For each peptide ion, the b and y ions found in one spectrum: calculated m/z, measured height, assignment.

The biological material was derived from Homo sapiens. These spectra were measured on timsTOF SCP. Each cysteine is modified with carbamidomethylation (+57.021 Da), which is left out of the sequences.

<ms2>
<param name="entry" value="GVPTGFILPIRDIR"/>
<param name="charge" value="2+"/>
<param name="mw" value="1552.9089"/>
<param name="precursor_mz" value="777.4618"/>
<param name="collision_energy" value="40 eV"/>
<mz>288.203 403.230 672.372 769.468 785.456 882.552 1151.693 1266.720 1300.774</mz>
<intensity>100 28 33 36 26 35 22 31 24</intensity>
<assignment>"y(2)" "y(3)" "b(7)" "y(6)" "b(8)" "y(7)" "b(11)" "b(12)" "y(11)"</assignment>
</ms2>

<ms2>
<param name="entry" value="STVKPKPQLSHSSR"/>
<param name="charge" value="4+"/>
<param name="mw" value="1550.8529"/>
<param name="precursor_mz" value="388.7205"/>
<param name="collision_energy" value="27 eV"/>
<mz>262.151 349.183 456.238 486.242 520.286 573.274 686.358 689.378 814.417 911.469 1039.564</mz>
<intensity>43 100 55 57 51 95 56 35 22 57 48</intensity>
<assignment>"y(2)" "y(3)" "y(8)^2+" "y(4)" "y(9)^2+" "y(5)" "y(6)" "b(13)^2+" "y(7)" "y(8)" "y(9)"</assignment>
</ms2>

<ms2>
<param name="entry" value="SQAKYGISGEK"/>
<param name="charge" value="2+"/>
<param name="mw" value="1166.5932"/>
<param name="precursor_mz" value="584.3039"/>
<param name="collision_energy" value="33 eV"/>
<mz>276.155 287.135 635.315 748.399 753.378 881.473 952.510 1021.495 1080.568</mz>
<intensity>41 58 66 39 100 18 48 87 33</intensity>
<assignment>"y(2)" "b(3)" "b(6)" "b(7)" "y(7)" "y(8)" "y(9)" "b(10)" "y(10)"</assignment>
</ms2>

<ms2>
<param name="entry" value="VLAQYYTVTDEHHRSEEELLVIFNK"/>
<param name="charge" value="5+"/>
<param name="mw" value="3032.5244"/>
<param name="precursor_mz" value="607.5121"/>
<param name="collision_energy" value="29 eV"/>
<mz>261.156 261.158 284.197 367.234 408.224 412.255 521.308 575.319 620.377 733.461 807.436 940.487 1048.524 1207.585</mz>
<intensity>42 40 30 68 58 30 31 31 100 30 17 26 30 17</intensity>
<assignment>"y(2)" "y(4)^2+" "b(3)" "y(6)^2+" "y(3)" "b(4)" "y(4)" "b(5)" "y(5)" "y(6)" "y(13)^2+" "y(15)^2+" "y(17)^2+" "b(20)^2+"</assignment>
</ms2>

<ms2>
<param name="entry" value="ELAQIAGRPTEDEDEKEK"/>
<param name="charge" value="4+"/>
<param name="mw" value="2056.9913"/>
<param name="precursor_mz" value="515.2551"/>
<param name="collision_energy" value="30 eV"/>
<mz>267.150 276.155 314.171 404.250 511.220 533.293 555.314 610.270 648.320 716.831 752.350 763.360 777.362 808.892 892.389 908.440 1021.432</mz>
<intensity>36 48 24 36 68 56 52 79 52 100 72 82 28 61 50 69 54</intensity>
<assignment>"y(4)^2+" "y(2)" "b(3)" "y(3)" "y(8)^2+" "y(4)" "b(5)" "y(10)^2+" "y(5)" "y(12)^2+" "y(13)^2+" "b(14)^2+" "y(6)" "y(14)^2+" "y(7)" "y(16)^2+" "y(8)"</assignment>
</ms2>

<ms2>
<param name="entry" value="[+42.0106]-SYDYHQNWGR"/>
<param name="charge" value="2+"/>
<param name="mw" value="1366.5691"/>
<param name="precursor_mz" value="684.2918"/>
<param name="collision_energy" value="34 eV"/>
<mz>408.140 418.220 532.263 571.203 660.321 708.262 797.380 836.321 950.364 960.443 1075.470 1136.443 1193.465</mz>
<intensity>7 87 100 41 51 96 56 59 42 47 65 59 53</intensity>
<assignment>"b(3)" "y(3)" "y(4)" "b(4)" "y(5)" "b(5)" "y(6)" "b(6)" "b(7)" "y(7)" "y(8)" "b(8)" "b(9)"</assignment>
</ms2>

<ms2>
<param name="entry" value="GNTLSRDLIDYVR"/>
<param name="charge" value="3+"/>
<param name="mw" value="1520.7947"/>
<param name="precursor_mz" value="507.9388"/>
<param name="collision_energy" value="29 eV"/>
<mz>273.119 437.251 525.291 552.278 568.807 625.349 665.362 675.872 744.363 778.446 857.448 893.473 1085.559</mz>
<intensity>52 56 77 60 100 66 42 29 43 37 23 15 10</intensity>
<assignment>"b(3)" "y(3)" "y(8)^2+" "y(4)" "y(9)^2+" "y(10)^2+" "y(5)" "y(11)^2+" "b(7)" "y(6)" "b(8)" "y(7)" "b(10)"</assignment>
</ms2>

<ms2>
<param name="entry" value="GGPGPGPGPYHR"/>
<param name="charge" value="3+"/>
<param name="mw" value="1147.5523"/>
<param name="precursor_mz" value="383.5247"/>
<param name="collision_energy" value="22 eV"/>
<mz>286.651 312.178 363.688 440.725 469.236 475.241 572.294 629.315 1034.517</mz>
<intensity>100 45 66 98 90 62 73 34 7</intensity>
<assignment>"y(4)^2+" "y(2)" "y(6)^2+" "y(8)^2+" "y(9)^2+" "y(3)" "y(4)" "y(5)" "y(10)"</assignment>
</ms2>

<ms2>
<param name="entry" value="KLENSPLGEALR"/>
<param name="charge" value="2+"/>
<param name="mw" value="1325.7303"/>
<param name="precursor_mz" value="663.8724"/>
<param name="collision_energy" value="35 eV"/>
<mz>288.203 359.240 371.229 485.272 488.283 545.304 572.304 658.388 669.357 755.441 782.441 842.473 956.516 1085.559 1198.643</mz>
<intensity>100 52 49 76 10 64 73 32 58 93 71 30 88 74 31</intensity>
<assignment>"y(2)" "y(3)" "b(3)" "b(4)" "y(4)" "y(5)" "b(5)" "y(6)" "b(6)" "y(7)" "b(7)" "y(8)" "y(9)" "y(10)" "y(11)"</assignment>
</ms2>

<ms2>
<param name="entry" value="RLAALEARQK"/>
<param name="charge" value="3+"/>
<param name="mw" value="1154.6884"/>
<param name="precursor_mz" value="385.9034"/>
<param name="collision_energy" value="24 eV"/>
<mz>316.180 327.700 341.230 372.722 412.267 431.272 441.269 500.301 502.310 505.299 525.351 631.352 654.393 725.430 744.436 815.473</mz>
<intensity>43 38 26 39 100 29 35 25 24 3 41 36 34 22 23 18</intensity>
<assignment>"y(5)^2+" "b(6)^2+" "b(3)" "y(6)^2+" "b(4)" "y(3)" "b(8)^2+" "y(9)^2+" "y(4)" "b(9)^2+" "b(5)" "y(5)" "b(6)" "b(7)" "y(6)" "y(7)"</assignment>
</ms2>

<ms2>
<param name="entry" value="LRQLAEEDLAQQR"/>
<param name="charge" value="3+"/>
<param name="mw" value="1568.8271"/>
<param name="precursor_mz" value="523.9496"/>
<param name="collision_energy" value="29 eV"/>
<mz>303.178 365.696 398.251 420.732 431.236 478.246 502.273 511.335 582.372 615.357 711.415 730.384 840.457 955.484 988.469</mz>
<intensity>22 37 44 38 85 73 100 45 51 26 30 29 22 24 29</intensity>
<assignment>"y(2)" "y(6)^2+" "b(3)" "b(7)^2+" "y(3)" "b(8)^2+" "y(4)" "b(4)" "b(5)" "y(5)" "b(6)" "y(6)" "b(7)" "b(8)" "y(8)"</assignment>
</ms2>

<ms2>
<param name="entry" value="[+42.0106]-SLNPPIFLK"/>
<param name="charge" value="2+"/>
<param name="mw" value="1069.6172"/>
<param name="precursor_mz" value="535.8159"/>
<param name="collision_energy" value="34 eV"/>
<mz>407.265 520.349 617.402 714.455 828.498</mz>
<intensity>100 58 82 69 81</intensity>
<assignment>"y(3)" "y(4)" "y(5)" "y(6)" "y(7)"</assignment>
</ms2>

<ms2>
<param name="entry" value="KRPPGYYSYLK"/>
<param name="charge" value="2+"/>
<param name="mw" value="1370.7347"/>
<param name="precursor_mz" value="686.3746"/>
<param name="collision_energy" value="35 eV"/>
<mz>260.197 285.203 423.260 536.330 699.394 949.489 1087.546 1112.552 1225.636</mz>
<intensity>81 56 96 66 31 73 100 51 48</intensity>
<assignment>"y(2)" "b(2)" "y(3)" "b(5)" "b(6)" "b(8)" "y(9)" "b(9)" "b(10)"</assignment>
</ms2>

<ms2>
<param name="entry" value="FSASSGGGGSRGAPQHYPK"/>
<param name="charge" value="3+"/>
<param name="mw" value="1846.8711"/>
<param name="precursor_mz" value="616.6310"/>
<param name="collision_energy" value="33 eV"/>
<mz>244.166 306.145 407.229 537.230 544.288 656.331 684.842 728.358 769.399 771.874 807.393 850.909 851.390</mz>
<intensity>46 36 31 47 41 54 100 41 20 79 48 68 43</intensity>
<assignment>"y(2)" "b(3)" "y(3)" "b(6)" "y(4)" "y(13)^2+" "y(14)^2+" "y(15)^2+" "y(6)" "y(16)^2+" "y(17)^2+" "y(18)^2+" "b(18)^2+"</assignment>
</ms2>